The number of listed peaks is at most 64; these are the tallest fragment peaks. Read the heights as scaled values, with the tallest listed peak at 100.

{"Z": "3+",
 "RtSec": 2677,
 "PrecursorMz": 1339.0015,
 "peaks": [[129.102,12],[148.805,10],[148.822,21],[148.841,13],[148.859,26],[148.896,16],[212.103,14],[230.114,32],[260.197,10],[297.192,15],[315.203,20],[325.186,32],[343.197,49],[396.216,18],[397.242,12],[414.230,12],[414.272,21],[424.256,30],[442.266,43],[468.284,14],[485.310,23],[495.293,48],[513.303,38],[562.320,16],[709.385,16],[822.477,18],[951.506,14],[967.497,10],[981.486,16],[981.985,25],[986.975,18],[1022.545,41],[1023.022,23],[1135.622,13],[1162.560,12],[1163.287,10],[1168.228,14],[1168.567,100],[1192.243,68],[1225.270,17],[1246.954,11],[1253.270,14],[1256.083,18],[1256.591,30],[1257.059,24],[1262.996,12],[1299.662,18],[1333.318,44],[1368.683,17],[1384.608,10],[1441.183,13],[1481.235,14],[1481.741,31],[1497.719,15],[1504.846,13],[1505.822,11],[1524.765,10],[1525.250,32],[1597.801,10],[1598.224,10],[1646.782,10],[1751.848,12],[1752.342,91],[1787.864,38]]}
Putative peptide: AGTLVAPNGWSPEHGPREDGVMHDQQLIAELFSNTIK - 0.45 or AGTLVAPNGWSPEHGPREDGVMHDQQIIAELFSNTIK - 0.45
Leucine and isoleucine cannot be told apart here.
Fragment ions for the leading candidate: 129.10 -> y1-H2O+; 212.10 -> b3-H2O+; 230.11 -> b3+; 260.20 -> y2+; 315.20 -> a4+; 325.19 -> b4-H2O+; 343.20 -> b4+; 414.27 -> a5+; 424.26 -> b5-H2O+; 442.27 -> b5+; 485.31 -> a6+; 495.29 -> b6-H2O+; 513.30 -> b6+; 562.32 -> y5+; 709.39 -> y6+; 822.48 -> y7+; 951.51 -> y8+; 967.50 -> b10+; 1022.55 -> y9+; 1135.62 -> y10+; 1256.08 -> b24++; 1256.59 -> b24++ isotope; 1299.66 -> y23++; 1333.32 -> p-NH3+++; 1481.24 -> y26++; 1481.74 -> y26++ isotope; 1504.85 -> y13+; 1524.77 -> y27++; 1751.85 -> y31++

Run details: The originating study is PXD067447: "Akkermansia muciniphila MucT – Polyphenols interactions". The sample was obtained from Akkermansia muciniphila ATCC BAA-835. The sample: strain: MucT (ATCC BAA-835); material: cells; medium: basal medium; treatment: vehicle control; time: 21 h. The protein sample was treated with trypsin for digestion. Data were collected with HCD fragmentation on Orbitrap Exploris 480.